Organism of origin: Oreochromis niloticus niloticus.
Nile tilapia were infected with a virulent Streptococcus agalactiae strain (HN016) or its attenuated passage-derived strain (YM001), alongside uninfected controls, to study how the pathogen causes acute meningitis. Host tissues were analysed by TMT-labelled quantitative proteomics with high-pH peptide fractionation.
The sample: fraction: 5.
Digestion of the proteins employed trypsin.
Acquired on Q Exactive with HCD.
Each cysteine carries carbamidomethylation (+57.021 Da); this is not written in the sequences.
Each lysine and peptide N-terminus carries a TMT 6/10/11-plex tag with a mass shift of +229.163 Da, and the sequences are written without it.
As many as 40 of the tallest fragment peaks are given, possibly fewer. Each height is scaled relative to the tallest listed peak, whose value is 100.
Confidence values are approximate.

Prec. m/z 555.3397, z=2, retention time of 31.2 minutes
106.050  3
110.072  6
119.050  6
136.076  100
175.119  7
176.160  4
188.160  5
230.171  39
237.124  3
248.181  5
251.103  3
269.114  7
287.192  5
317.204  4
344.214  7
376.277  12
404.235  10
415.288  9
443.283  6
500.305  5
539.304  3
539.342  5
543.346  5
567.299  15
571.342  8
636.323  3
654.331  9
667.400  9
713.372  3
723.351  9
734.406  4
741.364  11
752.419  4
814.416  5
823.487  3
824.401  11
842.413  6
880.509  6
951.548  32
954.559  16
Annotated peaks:
y1	376.277
y2	539.342
y4	667.400
y6	823.487
b1	287.192
b2	344.214
b3	443.283
b4	500.305
b5	571.342
b6	734.406
a3	415.288
a5	543.346
immonium Y	136.076
tag ion	230.171
Putative IDs:
1. GGVGAYK [almost certain]
Molecular formula: C45[13C]8H86N10[15N]2O13
Error: +0.2 ppm
Bond coverage: 6 of 6
Protein's organism: Oreochromis niloticus
Stretches of unproven order: none